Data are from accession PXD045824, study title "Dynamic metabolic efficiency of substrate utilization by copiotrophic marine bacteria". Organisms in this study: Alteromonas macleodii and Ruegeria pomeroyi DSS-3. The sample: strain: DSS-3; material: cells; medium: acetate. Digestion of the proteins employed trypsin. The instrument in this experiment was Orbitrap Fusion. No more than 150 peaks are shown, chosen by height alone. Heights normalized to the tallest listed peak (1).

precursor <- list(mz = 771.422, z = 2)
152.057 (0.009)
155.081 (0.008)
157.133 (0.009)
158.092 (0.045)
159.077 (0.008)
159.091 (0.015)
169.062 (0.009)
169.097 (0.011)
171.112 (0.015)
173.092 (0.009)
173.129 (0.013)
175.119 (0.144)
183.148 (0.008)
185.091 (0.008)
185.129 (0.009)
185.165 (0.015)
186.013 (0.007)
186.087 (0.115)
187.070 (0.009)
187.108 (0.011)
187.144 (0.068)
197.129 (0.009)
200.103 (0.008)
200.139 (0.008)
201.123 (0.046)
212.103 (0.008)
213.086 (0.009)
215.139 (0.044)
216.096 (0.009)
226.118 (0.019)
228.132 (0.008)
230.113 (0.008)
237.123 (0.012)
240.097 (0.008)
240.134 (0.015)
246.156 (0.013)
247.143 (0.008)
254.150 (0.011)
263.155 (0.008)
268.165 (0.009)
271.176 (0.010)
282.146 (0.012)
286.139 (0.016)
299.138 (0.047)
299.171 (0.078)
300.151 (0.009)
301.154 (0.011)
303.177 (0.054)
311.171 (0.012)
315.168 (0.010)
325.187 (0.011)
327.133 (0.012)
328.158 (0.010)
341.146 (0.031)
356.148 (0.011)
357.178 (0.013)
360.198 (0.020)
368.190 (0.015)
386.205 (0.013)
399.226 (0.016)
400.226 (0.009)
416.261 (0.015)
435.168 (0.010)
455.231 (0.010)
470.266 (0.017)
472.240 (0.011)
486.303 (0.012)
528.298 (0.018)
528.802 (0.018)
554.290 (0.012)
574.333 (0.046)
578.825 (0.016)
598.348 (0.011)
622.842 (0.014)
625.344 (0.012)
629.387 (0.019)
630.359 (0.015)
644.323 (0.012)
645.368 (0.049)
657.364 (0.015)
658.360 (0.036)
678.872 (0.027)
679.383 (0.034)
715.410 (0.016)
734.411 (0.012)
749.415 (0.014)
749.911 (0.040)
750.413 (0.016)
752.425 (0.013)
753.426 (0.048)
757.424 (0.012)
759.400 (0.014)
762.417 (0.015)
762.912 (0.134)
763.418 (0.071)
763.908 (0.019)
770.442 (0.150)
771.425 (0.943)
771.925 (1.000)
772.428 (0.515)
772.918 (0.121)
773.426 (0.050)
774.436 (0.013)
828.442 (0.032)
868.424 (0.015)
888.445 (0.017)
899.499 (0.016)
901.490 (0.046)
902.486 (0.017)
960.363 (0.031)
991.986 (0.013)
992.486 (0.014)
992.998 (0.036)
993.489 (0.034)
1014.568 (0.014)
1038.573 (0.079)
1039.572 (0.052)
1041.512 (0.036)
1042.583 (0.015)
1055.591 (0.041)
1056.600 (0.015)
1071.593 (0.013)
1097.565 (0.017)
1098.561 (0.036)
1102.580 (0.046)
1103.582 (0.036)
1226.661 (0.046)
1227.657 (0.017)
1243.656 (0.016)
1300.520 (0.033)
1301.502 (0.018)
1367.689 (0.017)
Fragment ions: 157.133 -> int. AL-CO, 158.092 -> a2, 169.062 -> b2-NH3, 173.129 -> int. LS-CO, 175.119 -> y1, 185.129 -> int. AL, 186.087 -> b2, 201.123 -> int. LS, 271.176 -> a3, 282.146 -> b3-NH3, 286.139 -> int. STP, 299.171 -> b3, 303.177 -> y2, 360.198 -> y3, 368.190 -> b4-H2O, 386.205 -> b4, 399.226 -> int. LSTP, 400.226 -> int. LSTP+i, 528.298 -> y9²⁺, 528.802 -> y9²⁺+i, 578.825 -> y10²⁺, 629.387 -> y5, 679.383 -> b7-H2O, 762.417 -> p-H2O²⁺, 762.912 -> p-NH3²⁺, 763.418 -> p-NH3²⁺+i, 771.425 -> p²⁺, 771.925 -> p²⁺+i, 772.428 -> p²⁺+2i, 828.442 -> y7-NH3, 1038.573 -> y9-NH3, 1039.572 -> y9-NH3+i, 1055.591 -> y9, 1056.600 -> y9+i, 1226.661 -> y11-NH3, 1227.657 -> y11-NH3+i, 1243.656 -> y11
First choice: NALSTPLSELRGQR
ID confidence: 99%
Theoretical neutral mass: 1540.8322 Da; Share of listed intensity explained: 65%; Bonds covered: 8 of 13; Protein match: Uncharacterized protein (SPO3814, Q5LLV7); Taxon: Ruegeria pomeroyi